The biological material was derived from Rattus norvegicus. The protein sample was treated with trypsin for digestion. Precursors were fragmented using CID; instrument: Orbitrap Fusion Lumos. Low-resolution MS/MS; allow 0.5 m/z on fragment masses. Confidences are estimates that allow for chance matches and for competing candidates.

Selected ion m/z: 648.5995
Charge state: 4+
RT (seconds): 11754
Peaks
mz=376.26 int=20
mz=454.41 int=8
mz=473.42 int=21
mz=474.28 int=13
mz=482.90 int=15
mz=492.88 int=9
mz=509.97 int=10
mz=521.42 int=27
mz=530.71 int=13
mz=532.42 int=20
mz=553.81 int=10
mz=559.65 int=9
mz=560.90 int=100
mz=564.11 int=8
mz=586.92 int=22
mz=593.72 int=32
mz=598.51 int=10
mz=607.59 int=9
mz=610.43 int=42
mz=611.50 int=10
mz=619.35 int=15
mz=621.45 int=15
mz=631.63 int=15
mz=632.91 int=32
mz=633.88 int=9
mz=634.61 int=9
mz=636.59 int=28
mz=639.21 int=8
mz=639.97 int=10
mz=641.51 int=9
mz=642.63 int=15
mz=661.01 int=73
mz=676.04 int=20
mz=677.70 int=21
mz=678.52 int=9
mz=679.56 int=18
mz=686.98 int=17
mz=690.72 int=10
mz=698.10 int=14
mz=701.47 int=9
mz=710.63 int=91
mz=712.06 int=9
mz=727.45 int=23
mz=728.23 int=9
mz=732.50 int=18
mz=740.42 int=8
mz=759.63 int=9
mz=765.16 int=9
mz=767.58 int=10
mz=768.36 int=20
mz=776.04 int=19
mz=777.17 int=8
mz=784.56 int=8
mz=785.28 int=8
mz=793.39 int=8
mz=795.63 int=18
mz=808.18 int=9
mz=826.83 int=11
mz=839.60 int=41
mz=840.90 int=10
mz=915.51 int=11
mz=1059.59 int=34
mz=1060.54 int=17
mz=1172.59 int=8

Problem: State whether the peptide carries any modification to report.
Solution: Yes. Present: a TMT 6/10/11-plex tag on the N-terminus, carbamidomethylation on C16 and a TMT 6/10/11-plex tag on K19.

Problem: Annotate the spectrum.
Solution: [(376.26, "y1 +K(tmt)"), (473.42, "y2 +P"), (610.43, "y3 +H"), (454.41, "y5^2 +HC(cam)"), (482.90, "y6^2 +G"), (560.90, "y8^2 +GV"), (661.01, "y10^2 +TV"), (710.63, "y11^2 +V"), (795.63, "y13^2 +GI"), (621.45, "b3 +(tmt)-YLD"), (768.36, "b4 +F"), (915.51, "b5 +F"), (1059.59, "b7 +SG"), (1172.59, "b8 +I"), (636.59, "b9^2 +V"), (686.98, "b10^2 +T"), (765.16, "b12^2 +VG"), (611.50, "y3 13C"), (1060.54, "b7 13C")]

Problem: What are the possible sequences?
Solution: (tmt)-YLDFFSGIVTVGVGHC(cam)HPK(tmt)
Certainty: 99%

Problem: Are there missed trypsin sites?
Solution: No missed cleavages.

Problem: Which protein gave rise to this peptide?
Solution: Alanine--glyoxylate aminotransferase 2, mitochondrial (Agxt2, Q64565), residues 102 to 120.

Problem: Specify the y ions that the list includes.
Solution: y1, y2, y3, y5, y6, y8, y10, y11 and y13.

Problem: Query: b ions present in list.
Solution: b3, b4, b5, b7, b8, b9, b10 and b12.